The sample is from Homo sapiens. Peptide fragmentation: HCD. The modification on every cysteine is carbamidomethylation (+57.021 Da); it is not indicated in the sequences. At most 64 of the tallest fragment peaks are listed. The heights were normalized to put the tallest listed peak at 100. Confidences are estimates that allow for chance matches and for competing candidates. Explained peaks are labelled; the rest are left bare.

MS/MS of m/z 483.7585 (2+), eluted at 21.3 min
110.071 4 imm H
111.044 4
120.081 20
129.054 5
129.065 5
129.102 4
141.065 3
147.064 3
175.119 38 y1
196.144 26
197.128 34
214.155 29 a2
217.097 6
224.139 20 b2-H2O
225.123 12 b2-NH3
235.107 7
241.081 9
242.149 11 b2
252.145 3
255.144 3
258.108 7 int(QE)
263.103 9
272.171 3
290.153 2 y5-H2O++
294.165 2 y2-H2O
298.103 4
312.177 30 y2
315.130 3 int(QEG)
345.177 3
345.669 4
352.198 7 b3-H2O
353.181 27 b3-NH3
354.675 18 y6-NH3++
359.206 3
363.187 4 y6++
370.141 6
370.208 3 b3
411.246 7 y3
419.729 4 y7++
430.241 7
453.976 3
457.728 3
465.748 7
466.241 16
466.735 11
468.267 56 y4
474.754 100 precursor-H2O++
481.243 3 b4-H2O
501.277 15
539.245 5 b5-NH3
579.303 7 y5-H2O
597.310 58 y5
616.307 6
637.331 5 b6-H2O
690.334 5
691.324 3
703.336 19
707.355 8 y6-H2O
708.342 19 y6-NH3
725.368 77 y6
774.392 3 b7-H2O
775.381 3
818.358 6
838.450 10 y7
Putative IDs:
1. QLQEGVHR | confident, 99%
Mods: none
Theoretical neutral mass: 965.5043 Da
Intensity explained: 69%
Bonds covered: 7 of 7
Stretches of unproven order: none